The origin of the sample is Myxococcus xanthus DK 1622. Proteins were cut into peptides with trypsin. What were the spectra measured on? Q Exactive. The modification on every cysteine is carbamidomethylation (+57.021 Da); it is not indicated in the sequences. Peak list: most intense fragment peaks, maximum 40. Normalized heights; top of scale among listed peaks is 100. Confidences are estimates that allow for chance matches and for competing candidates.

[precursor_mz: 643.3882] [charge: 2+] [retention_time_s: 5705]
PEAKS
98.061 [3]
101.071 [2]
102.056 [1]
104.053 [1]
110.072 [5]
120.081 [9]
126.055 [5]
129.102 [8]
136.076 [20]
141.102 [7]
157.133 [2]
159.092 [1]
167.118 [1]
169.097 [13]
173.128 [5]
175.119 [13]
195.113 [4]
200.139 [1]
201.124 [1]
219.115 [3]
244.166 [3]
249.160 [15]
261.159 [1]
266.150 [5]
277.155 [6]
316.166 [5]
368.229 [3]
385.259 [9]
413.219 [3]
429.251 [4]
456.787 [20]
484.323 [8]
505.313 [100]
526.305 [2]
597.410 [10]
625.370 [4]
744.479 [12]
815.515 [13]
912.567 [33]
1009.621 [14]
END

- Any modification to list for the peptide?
  No modifications to list.

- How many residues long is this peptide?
  Length: 11 residues.

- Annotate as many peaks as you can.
  * 120.08 = imm F
* 136.08 = imm Y
* 141.10 = internal-PA-CO
* 167.12 = internal-PP-CO
* 169.10 = internal-PA
* 175.12 = y1
* 195.11 = internal-PP
* 219.12 = internal-AF
* 249.16 = a2
* 261.16 = internal-FL
* 266.15 = internal-PPA
* 277.16 = b2
* 316.17 = internal-PAF
* 368.23 = y3-NH3
* 385.26 = y3
* 413.22 = internal-PPAF
* 429.25 = internal-PAFL
* 456.79 = y8²⁺
* 484.32 = y4
* 505.31 = y9²⁺
* 526.31 = internal-PPAFL
* 597.41 = y5
* 625.37 = internal-PPAFLV
* 744.48 = y6
* 815.52 = y7
* 912.57 = y8
* 1009.62 = y9

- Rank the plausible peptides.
  LYPPAFLVPLR
Probability correct: 99%

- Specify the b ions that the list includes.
  b2.